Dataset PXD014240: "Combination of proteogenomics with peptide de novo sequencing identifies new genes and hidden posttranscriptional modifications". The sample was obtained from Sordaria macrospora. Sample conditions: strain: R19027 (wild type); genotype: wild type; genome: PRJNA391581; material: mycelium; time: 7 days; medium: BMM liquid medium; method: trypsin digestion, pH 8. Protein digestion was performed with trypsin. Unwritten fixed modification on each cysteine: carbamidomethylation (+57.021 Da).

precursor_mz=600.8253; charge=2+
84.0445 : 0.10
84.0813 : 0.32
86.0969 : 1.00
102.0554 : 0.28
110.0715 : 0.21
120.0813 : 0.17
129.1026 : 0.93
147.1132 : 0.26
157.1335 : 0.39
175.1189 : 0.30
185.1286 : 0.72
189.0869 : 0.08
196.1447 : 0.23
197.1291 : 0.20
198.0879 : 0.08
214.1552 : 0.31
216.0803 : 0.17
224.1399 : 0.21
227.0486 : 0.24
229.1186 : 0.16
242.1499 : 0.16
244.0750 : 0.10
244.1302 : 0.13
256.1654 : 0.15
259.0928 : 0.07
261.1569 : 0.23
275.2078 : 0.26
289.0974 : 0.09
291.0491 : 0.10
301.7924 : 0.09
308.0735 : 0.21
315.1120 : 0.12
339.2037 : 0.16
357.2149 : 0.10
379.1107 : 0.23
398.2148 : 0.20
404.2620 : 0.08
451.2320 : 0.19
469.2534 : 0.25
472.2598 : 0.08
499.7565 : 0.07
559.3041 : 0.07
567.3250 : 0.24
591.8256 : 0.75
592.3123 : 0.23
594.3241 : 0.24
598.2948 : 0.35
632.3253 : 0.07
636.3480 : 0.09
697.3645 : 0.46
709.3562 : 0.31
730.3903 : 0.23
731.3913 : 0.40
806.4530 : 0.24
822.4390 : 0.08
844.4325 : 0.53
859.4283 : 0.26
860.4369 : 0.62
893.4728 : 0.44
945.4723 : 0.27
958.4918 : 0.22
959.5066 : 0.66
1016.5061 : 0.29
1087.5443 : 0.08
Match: LAATFVEAHNK, 99%
Modified residues: none
Molecular formula: C54H85N15O16
Calculated mass: 1199.6299 Da
Error: +5.1 ppm
Intensity explained: 49%
Cleavages seen: 10 of 10
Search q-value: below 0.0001
Organism: Sordaria macrospora
Neutral mass: 1199.636 Da
Residues whose order the peaks leave open: none
Identified fragments: 147.1132 (y1), 261.1569 (y2), 398.2148 (y3), 469.2534 (y4), 598.2948 (y5), 697.3645 (y6), 844.4325 (y7), 945.4723 (y8), 1016.5061 (y9), 1087.5443 (y10), 185.1286 (b2), 256.1654 (b3), 357.2149 (b4), 129.1026 (y1-H2O), 244.1302 (y2-NH3), 499.7565 (y9-H2O^2+), 339.2037 (b4-H2O), 157.1335 (a2), 592.3123 (prec-NH3^2+), 229.1186 (internal VE), 84.0445 (E-H2O immonium), 84.0813 (K-NH3 immonium), 86.0969 (L/I immonium), 102.0554 (E immonium), 110.0715 (H immonium), 120.0813 (F immonium)